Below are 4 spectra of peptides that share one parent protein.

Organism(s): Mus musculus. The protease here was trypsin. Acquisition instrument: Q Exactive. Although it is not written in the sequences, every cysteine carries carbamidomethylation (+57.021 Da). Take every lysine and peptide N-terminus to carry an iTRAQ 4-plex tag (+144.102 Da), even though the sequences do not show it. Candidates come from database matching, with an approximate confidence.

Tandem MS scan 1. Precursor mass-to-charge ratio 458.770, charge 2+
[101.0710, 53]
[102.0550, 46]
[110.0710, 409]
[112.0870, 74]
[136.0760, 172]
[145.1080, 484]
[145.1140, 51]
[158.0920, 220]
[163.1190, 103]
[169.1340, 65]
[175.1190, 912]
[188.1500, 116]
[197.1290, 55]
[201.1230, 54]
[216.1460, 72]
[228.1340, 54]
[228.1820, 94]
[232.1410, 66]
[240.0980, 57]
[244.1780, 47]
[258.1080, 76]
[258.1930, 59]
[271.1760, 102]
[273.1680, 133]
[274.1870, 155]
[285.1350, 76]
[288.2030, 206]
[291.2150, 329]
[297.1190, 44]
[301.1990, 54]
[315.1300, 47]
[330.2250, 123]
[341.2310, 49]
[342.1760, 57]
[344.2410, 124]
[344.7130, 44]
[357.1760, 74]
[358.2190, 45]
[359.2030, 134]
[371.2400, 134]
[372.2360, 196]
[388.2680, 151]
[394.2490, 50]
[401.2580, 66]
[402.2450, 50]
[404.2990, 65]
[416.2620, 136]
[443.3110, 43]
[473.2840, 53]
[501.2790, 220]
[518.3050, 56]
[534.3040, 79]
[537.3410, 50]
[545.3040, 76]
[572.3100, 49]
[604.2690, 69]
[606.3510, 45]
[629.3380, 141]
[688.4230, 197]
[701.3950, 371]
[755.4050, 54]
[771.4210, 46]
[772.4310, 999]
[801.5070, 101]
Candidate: AGVEQLR (0.98)
Peak assignments:
[101.0710, 53] <imm Q>
[102.0550, 46] <imm E>
[110.0710, 409] <?>
[112.0870, 74] <imm R-NH3>
[136.0760, 172] <?>
[145.1080, 484] <cleaved tag>
[145.1140, 51] <?>
[158.0920, 220] <y1-NH3>
[163.1190, 103] <?>
[169.1340, 65] <?>
[175.1190, 912] <y1>
[188.1500, 116] <a1>
[197.1290, 55] <?>
[201.1230, 54] <?>
[216.1460, 72] <b1>
[228.1340, 54] <?>
[228.1820, 94] <?>
[232.1410, 66] <?>
[240.0980, 57] <?>
[244.1780, 47] <?>
[258.1080, 76] <?>
[258.1930, 59] <?>
[271.1760, 102] <y2-NH3>
[273.1680, 133] <b2>
[274.1870, 155] <?>
[285.1350, 76] <?>
[288.2030, 206] <y2>
[291.2150, 329] <?>
[297.1190, 44] <?>
[301.1990, 54] <?>
[315.1300, 47] <?>
[330.2250, 123] <?>
[341.2310, 49] <?>
[342.1760, 57] <?>
[344.2410, 124] <a3>
[344.7130, 44] <?>
[357.1760, 74] <int(VEQ)>
[358.2190, 45] <?>
[359.2030, 134] <?>
[371.2400, 134] <?>
[372.2360, 196] <b3>
[388.2680, 151] <?>
[394.2490, 50] <?>
[401.2580, 66] <?>
[402.2450, 50] <?>
[404.2990, 65] <?>
[416.2620, 136] <y3>
[443.3110, 43] <?>
[473.2840, 53] <a4>
[501.2790, 220] <b4>
[518.3050, 56] <?>
[534.3040, 79] <?>
[537.3410, 50] <?>
[545.3040, 76] <y4>
[572.3100, 49] <?>
[604.2690, 69] <?>
[606.3510, 45] <?>
[629.3380, 141] <b5>
[688.4230, 197] <?>
[701.3950, 371] <y6>
[755.4050, 54] <?>
[771.4210, 46] <?>
[772.4310, 999] <?>
[801.5070, 101] <?>

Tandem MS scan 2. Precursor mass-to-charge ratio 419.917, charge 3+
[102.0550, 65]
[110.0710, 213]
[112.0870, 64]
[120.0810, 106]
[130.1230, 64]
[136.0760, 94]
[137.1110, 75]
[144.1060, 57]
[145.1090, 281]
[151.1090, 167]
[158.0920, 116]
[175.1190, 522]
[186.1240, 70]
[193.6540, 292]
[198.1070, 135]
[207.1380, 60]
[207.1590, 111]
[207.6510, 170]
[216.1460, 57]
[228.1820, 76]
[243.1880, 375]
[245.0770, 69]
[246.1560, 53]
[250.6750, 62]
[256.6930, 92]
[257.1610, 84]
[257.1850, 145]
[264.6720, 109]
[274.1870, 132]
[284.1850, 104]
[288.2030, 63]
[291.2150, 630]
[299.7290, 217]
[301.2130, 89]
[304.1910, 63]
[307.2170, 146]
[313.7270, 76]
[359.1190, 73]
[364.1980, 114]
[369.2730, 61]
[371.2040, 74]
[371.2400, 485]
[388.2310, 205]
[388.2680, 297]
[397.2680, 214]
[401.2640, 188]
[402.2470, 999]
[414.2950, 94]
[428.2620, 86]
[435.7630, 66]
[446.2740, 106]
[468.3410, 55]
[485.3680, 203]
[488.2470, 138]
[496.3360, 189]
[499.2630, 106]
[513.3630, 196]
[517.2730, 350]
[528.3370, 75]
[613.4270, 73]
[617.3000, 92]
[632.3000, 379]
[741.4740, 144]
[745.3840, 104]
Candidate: RLVLDENVR (0.99)
Peak assignments:
[102.0550, 65] <imm E>
[110.0710, 213] <?>
[112.0870, 64] <imm R-NH3>
[120.0810, 106] <?>
[130.1230, 64] <?>
[136.0760, 94] <?>
[137.1110, 75] <?>
[144.1060, 57] <?>
[145.1090, 281] <cleaved tag>
[151.1090, 167] <b1++>
[158.0920, 116] <y1-NH3>
[175.1190, 522] <y1>
[186.1240, 70] <?>
[193.6540, 292] <?>
[198.1070, 135] <?>
[207.1380, 60] <?>
[207.1590, 111] <?>
[207.6510, 170] <b2++>
[216.1460, 57] <?>
[228.1820, 76] <?>
[243.1880, 375] <?>
[245.0770, 69] <int(DE)>
[246.1560, 53] <?>
[250.6750, 62] <?>
[256.6930, 92] <?>
[257.1610, 84] <y2-NH3>
[257.1850, 145] <b3++>
[264.6720, 109] <?>
[274.1870, 132] <y2>
[284.1850, 104] <?>
[288.2030, 63] <?>
[291.2150, 630] <?>
[299.7290, 217] <?>
[301.2130, 89] <b1>
[304.1910, 63] <?>
[307.2170, 146] <?>
[313.7270, 76] <b4++>
[359.1190, 73] <int(DEN)>
[364.1980, 114] <?>
[369.2730, 61] <?>
[371.2040, 74] <y3-NH3>
[371.2400, 485] <b5++>
[388.2310, 205] <y3>
[388.2680, 297] <?>
[397.2680, 214] <b2-NH3>
[401.2640, 188] <?>
[402.2470, 999] <?>
[414.2950, 94] <b2>
[428.2620, 86] <?>
[435.7630, 66] <b6++>
[446.2740, 106] <?>
[468.3410, 55] <?>
[485.3680, 203] <a3>
[488.2470, 138] <?>
[496.3360, 189] <b3-NH3>
[499.2630, 106] <y4-H2O>
[513.3630, 196] <b3>
[517.2730, 350] <y4>
[528.3370, 75] <?>
[613.4270, 73] <?>
[617.3000, 92] <?>
[632.3000, 379] <y5>
[741.4740, 144] <b5>
[745.3840, 104] <y6>

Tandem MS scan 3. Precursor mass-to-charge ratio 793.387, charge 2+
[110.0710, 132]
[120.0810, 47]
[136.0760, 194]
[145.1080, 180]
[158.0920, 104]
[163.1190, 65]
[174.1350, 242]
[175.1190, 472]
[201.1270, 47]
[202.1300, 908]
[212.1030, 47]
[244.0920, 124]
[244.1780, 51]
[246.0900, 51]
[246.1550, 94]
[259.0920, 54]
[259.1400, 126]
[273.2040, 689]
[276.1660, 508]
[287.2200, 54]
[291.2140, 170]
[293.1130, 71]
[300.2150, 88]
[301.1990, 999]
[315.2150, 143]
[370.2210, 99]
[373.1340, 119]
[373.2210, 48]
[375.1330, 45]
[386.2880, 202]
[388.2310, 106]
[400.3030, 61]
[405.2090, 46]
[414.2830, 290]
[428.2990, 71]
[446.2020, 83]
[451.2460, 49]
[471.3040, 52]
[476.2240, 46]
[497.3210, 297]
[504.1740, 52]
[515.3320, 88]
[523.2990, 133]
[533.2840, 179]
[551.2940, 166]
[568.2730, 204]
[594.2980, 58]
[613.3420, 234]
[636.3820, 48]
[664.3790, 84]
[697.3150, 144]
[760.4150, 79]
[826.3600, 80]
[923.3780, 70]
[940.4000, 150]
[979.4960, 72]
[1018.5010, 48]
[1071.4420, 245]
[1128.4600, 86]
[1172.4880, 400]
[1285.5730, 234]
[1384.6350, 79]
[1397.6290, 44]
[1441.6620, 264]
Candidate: GVITMNEEYETR (0.99)
Peak assignments:
[110.0710, 132] <?>
[120.0810, 47] <?>
[136.0760, 194] <imm Y>
[145.1080, 180] <cleaved tag>
[158.0920, 104] <y1-NH3>
[163.1190, 65] <?>
[174.1350, 242] <a1>
[175.1190, 472] <y1>
[201.1270, 47] <?>
[202.1300, 908] <b1>
[212.1030, 47] <?>
[244.0920, 124] <int(NE)>
[244.1780, 51] <?>
[246.0900, 51] <int(MN)>
[246.1550, 94] <?>
[259.0920, 54] <int(EE)>
[259.1400, 126] <y2-NH3>
[273.2040, 689] <a2>
[276.1660, 508] <y2>
[287.2200, 54] <?>
[291.2140, 170] <?>
[293.1130, 71] <int(EY)>
[300.2150, 88] <?>
[301.1990, 999] <b2>
[315.2150, 143] <?>
[370.2210, 99] <?>
[373.1340, 119] <int(NEE)>
[373.2210, 48] <?>
[375.1330, 45] <int(MNE)>
[386.2880, 202] <a3>
[388.2310, 106] <?>
[400.3030, 61] <?>
[405.2090, 46] <y3>
[414.2830, 290] <b3>
[428.2990, 71] <?>
[446.2020, 83] <?>
[451.2460, 49] <?>
[471.3040, 52] <?>
[476.2240, 46] <?>
[497.3210, 297] <b4-H2O>
[504.1740, 52] <int(MNEE)>
[515.3320, 88] <b4>
[523.2990, 133] <?>
[533.2840, 179] <?>
[551.2940, 166] <?>
[568.2730, 204] <y4>
[594.2980, 58] <?>
[613.3420, 234] <?>
[636.3820, 48] <?>
[664.3790, 84] <?>
[697.3150, 144] <y5>
[760.4150, 79] <b6>
[826.3600, 80] <y6>
[923.3780, 70] <y7-NH3>
[940.4000, 150] <y7>
[979.4960, 72] <?>
[1018.5010, 48] <b8>
[1071.4420, 245] <y8>
[1128.4600, 86] <?>
[1172.4880, 400] <y9>
[1285.5730, 234] <y10>
[1384.6350, 79] <y11>
[1397.6290, 44] <?>
[1441.6620, 264] <?>

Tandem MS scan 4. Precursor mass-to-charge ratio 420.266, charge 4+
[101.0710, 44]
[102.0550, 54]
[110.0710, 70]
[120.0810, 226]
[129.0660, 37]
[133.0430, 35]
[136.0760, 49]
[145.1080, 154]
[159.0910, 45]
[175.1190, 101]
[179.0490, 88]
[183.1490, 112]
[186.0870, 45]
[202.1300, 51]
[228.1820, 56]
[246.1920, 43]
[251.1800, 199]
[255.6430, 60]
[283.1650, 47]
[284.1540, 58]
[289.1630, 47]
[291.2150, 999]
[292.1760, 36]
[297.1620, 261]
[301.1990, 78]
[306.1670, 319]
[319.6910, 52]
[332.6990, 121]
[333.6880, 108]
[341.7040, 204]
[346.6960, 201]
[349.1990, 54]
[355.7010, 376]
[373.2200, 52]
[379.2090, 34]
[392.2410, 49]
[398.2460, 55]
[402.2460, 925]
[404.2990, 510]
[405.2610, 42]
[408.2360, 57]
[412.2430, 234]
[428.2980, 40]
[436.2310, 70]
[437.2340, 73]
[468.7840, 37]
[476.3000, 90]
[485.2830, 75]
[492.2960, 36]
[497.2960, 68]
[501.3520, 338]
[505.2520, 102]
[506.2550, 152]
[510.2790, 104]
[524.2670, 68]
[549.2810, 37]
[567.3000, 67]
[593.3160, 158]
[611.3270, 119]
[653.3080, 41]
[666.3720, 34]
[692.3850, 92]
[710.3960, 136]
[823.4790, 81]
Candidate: IDHTVLLGALPLK (0.99)
Peak assignments:
[101.0710, 44] <int(GA-CO)>
[102.0550, 54] <?>
[110.0710, 70] <imm H>
[120.0810, 226] <?>
[129.0660, 37] <int(GA)>
[133.0430, 35] <?>
[136.0760, 49] <?>
[145.1080, 154] <cleaved tag>
[159.0910, 45] <?>
[175.1190, 101] <?>
[179.0490, 88] <?>
[183.1490, 112] <?>
[186.0870, 45] <?>
[202.1300, 51] <?>
[228.1820, 56] <?>
[246.1920, 43] <?>
[251.1800, 199] <y3++>
[255.6430, 60] <b3++>
[283.1650, 47] <?>
[284.1540, 58] <?>
[289.1630, 47] <?>
[291.2150, 999] <y1>
[292.1760, 36] <?>
[297.1620, 261] <b4-H2O++>
[301.1990, 78] <?>
[306.1670, 319] <b4++>
[319.6910, 52] <?>
[332.6990, 121] <?>
[333.6880, 108] <?>
[341.7040, 204] <?>
[346.6960, 201] <b5-H2O++>
[349.1990, 54] <?>
[355.7010, 376] <b5++>
[373.2200, 52] <b2>
[379.2090, 34] <?>
[392.2410, 49] <?>
[398.2460, 55] <?>
[402.2460, 925] <?>
[404.2990, 510] <y2>
[405.2610, 42] <?>
[408.2360, 57] <?>
[412.2430, 234] <b6++>
[428.2980, 40] <?>
[436.2310, 70] <?>
[437.2340, 73] <?>
[468.7840, 37] <b7++>
[476.3000, 90] <?>
[485.2830, 75] <?>
[492.2960, 36] <?>
[497.2960, 68] <b8++>
[501.3520, 338] <y3>
[505.2520, 102] <?>
[506.2550, 152] <?>
[510.2790, 104] <b3>
[524.2670, 68] <?>
[549.2810, 37] <?>
[567.3000, 67] <?>
[593.3160, 158] <b4-H2O>
[611.3270, 119] <b4>
[653.3080, 41] <?>
[666.3720, 34] <?>
[692.3850, 92] <b5-H2O>
[710.3960, 136] <b5>
[823.4790, 81] <b6>

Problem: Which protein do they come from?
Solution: Phosphatidylglycerophosphatase and protein-tyrosine phosphatase 1 (Ptpmt1, Q66GT5).

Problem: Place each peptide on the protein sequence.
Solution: IDHTVLLGALPLK (41-53), RLVLDENVR (58-66), GVITMNEEYETR (67-78), AGVEQLR (90-96).

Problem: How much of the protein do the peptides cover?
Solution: Residues covered: 41; residues in the protein: 193; coverage: 21%.